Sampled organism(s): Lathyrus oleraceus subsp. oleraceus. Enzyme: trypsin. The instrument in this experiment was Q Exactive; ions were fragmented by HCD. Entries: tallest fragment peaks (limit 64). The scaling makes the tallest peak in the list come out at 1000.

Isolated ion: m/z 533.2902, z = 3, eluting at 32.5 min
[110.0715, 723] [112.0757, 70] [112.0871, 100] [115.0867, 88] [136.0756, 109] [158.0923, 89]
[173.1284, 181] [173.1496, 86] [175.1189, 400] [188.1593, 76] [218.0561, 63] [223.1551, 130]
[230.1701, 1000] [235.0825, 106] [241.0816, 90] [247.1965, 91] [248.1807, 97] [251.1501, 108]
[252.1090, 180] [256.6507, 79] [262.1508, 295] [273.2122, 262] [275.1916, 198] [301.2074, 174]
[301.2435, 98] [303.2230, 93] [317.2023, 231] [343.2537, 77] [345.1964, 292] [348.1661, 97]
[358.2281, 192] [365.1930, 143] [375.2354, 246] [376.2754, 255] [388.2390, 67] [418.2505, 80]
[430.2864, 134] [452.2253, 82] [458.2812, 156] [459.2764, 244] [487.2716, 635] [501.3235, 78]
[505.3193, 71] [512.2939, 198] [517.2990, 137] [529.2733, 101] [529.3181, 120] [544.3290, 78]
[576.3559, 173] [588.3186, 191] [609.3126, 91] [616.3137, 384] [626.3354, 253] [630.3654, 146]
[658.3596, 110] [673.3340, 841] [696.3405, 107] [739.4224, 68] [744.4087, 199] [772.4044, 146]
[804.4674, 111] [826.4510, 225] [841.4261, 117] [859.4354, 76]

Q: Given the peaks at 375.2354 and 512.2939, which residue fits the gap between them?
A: The interval measures 137.0585 and matches histidine (H), residue mass 137.0589.

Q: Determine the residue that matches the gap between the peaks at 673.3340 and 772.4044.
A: Here the gap is 99.0704, a match for valine (V) with its residue mass of 99.0684.

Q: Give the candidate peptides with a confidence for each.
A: [+229.1629]-AGEEGVSLNHISR
Posterior probability: 0.99
Runners-up: nothing close

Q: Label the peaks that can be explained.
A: imm H = 110.07, imm R-NH3 = 112.09, y1-NH3 = 158.09, y1 = 175.12, int HI-CO = 223.16, intact tag = 230.17, int HI = 251.15, int NH = 252.11, y4 2+ = 256.65, y2 = 262.15, a1 = 273.21, b1 = 301.21, b2 = 358.23, int LNH = 365.19, y3 = 375.24, int SLNH = 452.23, a3 = 459.28, b3 = 487.27, y4 = 512.29, a4 = 588.32, y5-NH3 = 609.31, b4 = 616.31, y5 = 626.34, b5 = 673.33, y6 = 739.42, a6 = 744.41, b6 = 772.40, y7 = 826.45, b7-H2O = 841.43, b7 = 859.44